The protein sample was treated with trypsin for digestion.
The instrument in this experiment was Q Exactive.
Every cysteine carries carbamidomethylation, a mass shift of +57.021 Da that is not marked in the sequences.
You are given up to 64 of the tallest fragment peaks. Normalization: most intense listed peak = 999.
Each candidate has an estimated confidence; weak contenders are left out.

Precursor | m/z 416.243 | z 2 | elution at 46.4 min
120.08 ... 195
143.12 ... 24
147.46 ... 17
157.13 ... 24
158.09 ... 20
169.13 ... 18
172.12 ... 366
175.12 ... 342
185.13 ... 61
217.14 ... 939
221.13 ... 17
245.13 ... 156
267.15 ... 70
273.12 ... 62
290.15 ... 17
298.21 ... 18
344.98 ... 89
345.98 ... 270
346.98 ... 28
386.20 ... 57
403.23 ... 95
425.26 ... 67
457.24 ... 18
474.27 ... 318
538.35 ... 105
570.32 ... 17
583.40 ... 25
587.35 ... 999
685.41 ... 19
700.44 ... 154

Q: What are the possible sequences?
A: MILALDR, probability 0.99

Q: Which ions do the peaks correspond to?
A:
157.13: int(LA-CO)
158.09: y1-NH3
175.12: y1
185.13: int(LA)
217.14: a2
245.13: b2
273.12: y2-NH3
290.15: y2
298.21: int(ILA)
386.20: y3-NH3
403.23: y3
457.24: y4-NH3
474.27: y4
570.32: y5-NH3
587.35: y5
700.44: y6

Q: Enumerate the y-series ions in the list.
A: y1, y2, y3, y4, y5 and y6.

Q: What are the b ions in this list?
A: b2.

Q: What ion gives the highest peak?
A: m/z 587.35 is due to y5, that is, the last 5 residues (LALDR), charge 1+.

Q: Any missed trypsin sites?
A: Missed cleavages: none.